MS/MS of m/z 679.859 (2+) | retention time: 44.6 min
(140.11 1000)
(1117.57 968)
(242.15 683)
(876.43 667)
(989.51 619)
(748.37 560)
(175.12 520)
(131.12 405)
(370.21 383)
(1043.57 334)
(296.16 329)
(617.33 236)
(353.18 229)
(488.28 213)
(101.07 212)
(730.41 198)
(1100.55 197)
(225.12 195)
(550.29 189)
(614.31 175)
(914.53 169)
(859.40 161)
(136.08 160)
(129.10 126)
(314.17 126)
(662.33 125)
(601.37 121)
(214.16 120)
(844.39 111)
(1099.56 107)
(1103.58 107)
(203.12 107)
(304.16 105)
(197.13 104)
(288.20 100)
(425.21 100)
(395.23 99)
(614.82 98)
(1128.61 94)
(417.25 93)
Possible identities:
  LQQLQMEK(prop)ER - probable, 90%
Chemical formula: C57H99N17O19S
Theoretical neutral mass: 1357.7024 Da
Matched intensity: 66%
Backbone bonds with an ion: 8 of 9
From protein: Transcriptional coactivator YAP1 (YAP1, P46937)
Neutral mass: 1357.703 Da
Order not fixed by the main ion series: L1-Q2
Matched peaks:
(140.11 1000) "unassigned"
(1117.57 968) "y8"
(242.15 683) "b2"
(876.43 667) "y6"
(989.51 619) "y7"
(748.37 560) "y5"
(175.12 520) "y1"
(131.12 405) "unassigned"
(370.21 383) "b3"
(1043.57 334) "unassigned"
(296.16 329) "int(EK(prop)-H2O)"
(617.33 236) "y4"
(353.18 229) "b3-NH3"
(488.28 213) "y3"
(101.07 212) "immonium Q"
(730.41 198) "unassigned"
(1100.55 197) "y8-NH3"
(225.12 195) "b2-NH3"
(550.29 189) "y8-H2O++"
(614.31 175) "y9-H2O++"
(914.53 169) "unassigned"
(859.40 161) "y6-NH3"
(136.08 160) "unassigned"
(129.10 126) "unassigned"
(314.17 126) "int(EK(prop))"
(662.33 125) "unassigned"
(601.37 121) "unassigned"
(214.16 120) "a2"
(844.39 111) "unassigned"
(1099.56 107) "y8-H2O"
(1103.58 107) "unassigned"
(203.12 107) "unassigned"
(304.16 105) "y2"
(197.13 104) "unassigned"
(288.20 100) "unassigned"
(425.21 100) "unassigned"
(395.23 99) "unassigned"
(614.82 98) "unassigned"
(1128.61 94) "unassigned"
(417.25 93) "unassigned"

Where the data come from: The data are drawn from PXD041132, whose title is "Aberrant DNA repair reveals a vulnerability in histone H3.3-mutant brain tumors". The analysed material came from Homo sapiens. The sample: strain: U2OS; material: cells (histone gel bands from total extract). Proteins were digested with trypsin. MS2 spectra: HCD, acquired on Q Exactive HF.